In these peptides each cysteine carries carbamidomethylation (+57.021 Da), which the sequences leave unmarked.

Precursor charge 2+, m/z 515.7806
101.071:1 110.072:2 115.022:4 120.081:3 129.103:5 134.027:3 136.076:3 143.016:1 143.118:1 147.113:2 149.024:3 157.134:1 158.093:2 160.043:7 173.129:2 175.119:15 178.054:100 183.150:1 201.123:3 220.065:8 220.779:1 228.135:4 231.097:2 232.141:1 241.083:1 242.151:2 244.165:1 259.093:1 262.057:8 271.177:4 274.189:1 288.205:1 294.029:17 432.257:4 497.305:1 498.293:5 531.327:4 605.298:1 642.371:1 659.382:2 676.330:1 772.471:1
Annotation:
175.119	y1
242.151	b3
158.093	y1-NH3
676.330	y6
101.071	a2
274.189	y2
605.298	y5
Proposed sequence: AGLIASEDVR (0.90)
Modified residues: none
Calculated monoisotopic mass: 1029.5455 Da
Matched intensity: 10%
Bonds covered: 5 of 9
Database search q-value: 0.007
Neutral mass: 1029.547 Da

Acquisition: The protease here was trypsin. The experiment used Orbitrap Fusion as its mass spectrometer. Peaks come from MaxQuant's processed lists, in which most multiply charged fragments are given as 1+.